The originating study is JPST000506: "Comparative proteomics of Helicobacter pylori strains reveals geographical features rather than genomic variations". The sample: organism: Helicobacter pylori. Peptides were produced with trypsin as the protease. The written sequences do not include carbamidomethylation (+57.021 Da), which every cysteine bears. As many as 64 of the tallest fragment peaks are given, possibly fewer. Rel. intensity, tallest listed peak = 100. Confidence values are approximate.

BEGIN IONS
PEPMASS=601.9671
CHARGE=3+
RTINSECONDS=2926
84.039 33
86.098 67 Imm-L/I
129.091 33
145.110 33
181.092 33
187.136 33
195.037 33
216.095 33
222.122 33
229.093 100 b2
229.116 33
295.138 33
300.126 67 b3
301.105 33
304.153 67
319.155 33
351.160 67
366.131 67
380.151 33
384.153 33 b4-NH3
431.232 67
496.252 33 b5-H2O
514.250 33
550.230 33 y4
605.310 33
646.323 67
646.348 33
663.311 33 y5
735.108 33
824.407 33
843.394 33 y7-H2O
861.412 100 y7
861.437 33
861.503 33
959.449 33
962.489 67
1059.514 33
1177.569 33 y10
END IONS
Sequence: NNATILTNTPTLMDER, probability 0.90
Modifications: none; Chemical formula: C74H126N22O28S; Mass error: -2.1 ppm; Matched intensity: 32%; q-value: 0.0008; Neutral mass: 1802.879 Da; Residues the ladder does not order: T4-L6, T7-T9, P10-T11, M13-R16